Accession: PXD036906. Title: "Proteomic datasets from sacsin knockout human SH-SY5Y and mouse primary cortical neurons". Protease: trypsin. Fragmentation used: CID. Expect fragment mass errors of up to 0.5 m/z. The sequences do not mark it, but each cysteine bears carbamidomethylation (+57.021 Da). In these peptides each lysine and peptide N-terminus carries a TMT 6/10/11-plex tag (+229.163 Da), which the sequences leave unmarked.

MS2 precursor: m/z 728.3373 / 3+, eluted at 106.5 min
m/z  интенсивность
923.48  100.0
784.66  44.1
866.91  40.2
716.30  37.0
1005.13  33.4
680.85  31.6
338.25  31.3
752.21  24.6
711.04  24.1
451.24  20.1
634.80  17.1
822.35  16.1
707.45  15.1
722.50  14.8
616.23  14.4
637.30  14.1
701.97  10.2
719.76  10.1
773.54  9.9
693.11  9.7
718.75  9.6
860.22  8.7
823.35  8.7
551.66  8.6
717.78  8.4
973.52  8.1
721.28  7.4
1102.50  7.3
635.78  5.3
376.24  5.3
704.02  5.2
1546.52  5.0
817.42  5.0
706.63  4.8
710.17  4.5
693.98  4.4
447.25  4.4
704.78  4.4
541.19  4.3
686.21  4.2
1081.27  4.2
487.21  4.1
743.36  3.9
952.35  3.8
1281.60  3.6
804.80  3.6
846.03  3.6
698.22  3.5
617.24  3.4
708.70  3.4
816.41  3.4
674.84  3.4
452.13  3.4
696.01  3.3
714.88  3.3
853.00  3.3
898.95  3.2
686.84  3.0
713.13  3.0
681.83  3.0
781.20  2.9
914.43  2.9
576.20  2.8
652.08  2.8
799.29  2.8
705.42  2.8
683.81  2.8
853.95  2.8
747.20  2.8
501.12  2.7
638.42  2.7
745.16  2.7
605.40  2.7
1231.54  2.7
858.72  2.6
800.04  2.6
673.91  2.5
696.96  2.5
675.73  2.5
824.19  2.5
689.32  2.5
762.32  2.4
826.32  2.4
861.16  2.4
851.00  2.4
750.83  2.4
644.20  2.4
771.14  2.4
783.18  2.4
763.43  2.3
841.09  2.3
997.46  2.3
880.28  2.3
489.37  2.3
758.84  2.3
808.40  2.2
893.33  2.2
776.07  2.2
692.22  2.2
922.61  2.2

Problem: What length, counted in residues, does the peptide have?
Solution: It has 16 residues.

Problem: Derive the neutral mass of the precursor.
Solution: 2181.990 Da, the result of (m/z minus 1.00728) times 3.

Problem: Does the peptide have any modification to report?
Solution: Modifications to report: none.

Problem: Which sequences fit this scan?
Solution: AAEDDELEEEADWIYR - 0.99

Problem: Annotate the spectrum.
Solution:
923.48 → b14++
784.66 → y12++
866.91 → b13++
716.30 → b11++
1005.13 → b15++
680.85 → b10++
338.25 → y2
752.21 → y5
451.24 → y3
707.45 → b11-H2O++
722.50 → p-H2O+++
616.23 → b4 or b9++
637.30 → y4
773.54 → b12++
860.22 → b6
823.35 → y6
551.66 → b8++
717.78 → y11-H2O++
973.52 → b7
1102.50 → b8
1546.52 → b12
541.19 → y8++
952.35 → y7
452.13 → y3 iso1
638.42 → y4 iso1
1231.54 → b9
824.19 → y6 iso1
861.16 → b6 iso1

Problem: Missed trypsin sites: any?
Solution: Count: 0.